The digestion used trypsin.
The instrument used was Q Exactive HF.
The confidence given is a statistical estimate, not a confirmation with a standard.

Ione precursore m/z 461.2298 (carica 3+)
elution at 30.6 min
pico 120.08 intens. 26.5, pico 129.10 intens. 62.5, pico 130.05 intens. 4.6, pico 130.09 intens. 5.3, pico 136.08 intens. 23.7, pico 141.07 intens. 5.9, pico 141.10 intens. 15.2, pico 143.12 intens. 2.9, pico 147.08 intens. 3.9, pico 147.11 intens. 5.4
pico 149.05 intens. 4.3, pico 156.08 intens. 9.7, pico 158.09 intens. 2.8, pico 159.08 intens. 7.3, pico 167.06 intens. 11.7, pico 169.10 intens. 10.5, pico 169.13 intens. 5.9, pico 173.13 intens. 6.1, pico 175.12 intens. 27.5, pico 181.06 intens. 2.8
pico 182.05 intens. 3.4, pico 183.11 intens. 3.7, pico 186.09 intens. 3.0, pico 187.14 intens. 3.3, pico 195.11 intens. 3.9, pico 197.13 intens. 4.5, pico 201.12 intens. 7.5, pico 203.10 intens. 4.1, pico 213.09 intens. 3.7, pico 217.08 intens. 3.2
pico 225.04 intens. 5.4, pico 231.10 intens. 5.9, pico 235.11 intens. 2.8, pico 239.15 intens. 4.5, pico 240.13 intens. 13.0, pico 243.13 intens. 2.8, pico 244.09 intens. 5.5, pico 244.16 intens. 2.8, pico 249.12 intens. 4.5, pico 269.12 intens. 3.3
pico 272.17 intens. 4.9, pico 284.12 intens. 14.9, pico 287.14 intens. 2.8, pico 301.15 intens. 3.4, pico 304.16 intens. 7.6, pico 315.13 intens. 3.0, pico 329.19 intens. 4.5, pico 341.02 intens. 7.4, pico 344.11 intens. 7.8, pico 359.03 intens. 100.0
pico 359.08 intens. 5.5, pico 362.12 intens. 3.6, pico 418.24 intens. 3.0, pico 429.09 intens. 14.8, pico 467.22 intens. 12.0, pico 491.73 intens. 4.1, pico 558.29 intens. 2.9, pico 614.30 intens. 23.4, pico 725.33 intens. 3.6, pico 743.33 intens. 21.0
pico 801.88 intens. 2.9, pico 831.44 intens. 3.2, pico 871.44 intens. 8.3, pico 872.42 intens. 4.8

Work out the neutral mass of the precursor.
Neutral mass = 3 × (m/z − 1.00728) = 1380.668 Da.

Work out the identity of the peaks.
175.12 y1 +R, 304.16 y2 +E, 467.22 y3 +Y, 614.30 y4 +F, 743.33 y5 +E, 871.44 y6 +K, 197.13 b2 +VP, 158.09 y1-NH3, 725.33 y5-H2O, 491.73 y7-NH3++, 169.13 a2, 284.12 int(PAD), 120.08 Imm-F, 136.08 Imm-Y

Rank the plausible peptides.
VPADQKEFYER, probability 99%